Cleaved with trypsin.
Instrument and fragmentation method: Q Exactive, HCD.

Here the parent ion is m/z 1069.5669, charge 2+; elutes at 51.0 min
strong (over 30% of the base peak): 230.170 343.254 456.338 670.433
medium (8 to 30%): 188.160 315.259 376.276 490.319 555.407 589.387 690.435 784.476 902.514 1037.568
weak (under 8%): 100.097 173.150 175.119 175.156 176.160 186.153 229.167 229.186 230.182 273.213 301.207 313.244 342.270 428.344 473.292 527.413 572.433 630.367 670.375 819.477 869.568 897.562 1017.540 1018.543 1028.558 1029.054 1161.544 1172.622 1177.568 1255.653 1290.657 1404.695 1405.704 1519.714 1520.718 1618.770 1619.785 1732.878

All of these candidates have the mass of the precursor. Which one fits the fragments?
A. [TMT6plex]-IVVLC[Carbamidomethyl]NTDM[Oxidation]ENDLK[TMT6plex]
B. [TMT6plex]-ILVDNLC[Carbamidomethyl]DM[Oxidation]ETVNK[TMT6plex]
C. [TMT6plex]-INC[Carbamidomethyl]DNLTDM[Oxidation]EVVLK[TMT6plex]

B
Looking at matched b and y ions, we get 2 for A, 12 for B and 2 for C.

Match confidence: 99%
Labelled peaks: 230.170: intact tag, 315.259: a1, 343.254: b1, 376.276: y1, 428.344: a2, 456.338: b2, 473.292: y2-NH3, 490.319: y2, 527.413: a3, 555.407: b3, 589.387: y3, 670.433: b4, 690.435: y4, 784.476: b5, 819.477: y5, 869.568: a6, 897.562: b6, 902.514: y6-CH4SO, 1017.540: y7-CH4SO, 1018.543: y7-CH4SO isotope, 1037.568: prec-CH4SO++, 1172.622: b8, 1177.568: y8-CH4SO, 1255.653: b9-CH4SO, 1290.657: y9-CH4SO, 1404.695: y10-CH4SO, 1405.704: y10-CH4SO isotope